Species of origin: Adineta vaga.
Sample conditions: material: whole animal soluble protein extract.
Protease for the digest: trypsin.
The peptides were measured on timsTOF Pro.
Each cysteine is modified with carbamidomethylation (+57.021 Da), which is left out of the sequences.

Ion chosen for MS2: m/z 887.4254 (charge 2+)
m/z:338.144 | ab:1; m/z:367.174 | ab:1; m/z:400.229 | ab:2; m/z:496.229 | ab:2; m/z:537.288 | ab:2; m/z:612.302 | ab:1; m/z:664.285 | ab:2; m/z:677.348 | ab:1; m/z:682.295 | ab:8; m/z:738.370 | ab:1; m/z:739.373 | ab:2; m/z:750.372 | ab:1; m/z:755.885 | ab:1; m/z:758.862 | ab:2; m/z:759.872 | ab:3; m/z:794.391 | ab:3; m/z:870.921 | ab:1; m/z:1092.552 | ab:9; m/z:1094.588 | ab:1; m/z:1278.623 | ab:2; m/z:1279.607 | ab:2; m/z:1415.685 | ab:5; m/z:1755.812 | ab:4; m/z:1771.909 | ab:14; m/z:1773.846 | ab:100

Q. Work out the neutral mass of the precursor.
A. Neutral mass = 2 × (m/z − 1.00728) = 1772.836 Da.

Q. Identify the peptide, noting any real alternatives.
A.
1) WATHGEPSAVNSHPQR (prob. 99%)

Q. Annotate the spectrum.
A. 367.17 internal ATHG, 400.23 y3, 496.23 b4, 537.29 y4, 664.29 b6-H2O, 682.30 b6, 738.37 y6, 758.86 y14^2, 794.39 y15^2, 1092.55 y10, 1278.62 y12, 1415.69 y13, 1773.85 parent

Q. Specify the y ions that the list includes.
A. y3, y4, y6, y10, y12, y13, y14 and y15.

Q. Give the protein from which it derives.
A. Small ribosomal subunit protein eS1 (EDS130_LOCUS25628, A0A814WRY6, Adineta ricciae), residues 346 to 361; it is shared, with other genes numbering 13.

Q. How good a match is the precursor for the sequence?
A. Calculation gives m/z 887.4244, hence an error of +1.1 ppm.

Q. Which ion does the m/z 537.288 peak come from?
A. The identity of the m/z 537.288 peak is y4: the last 4 residues (HPQR), charge 1+.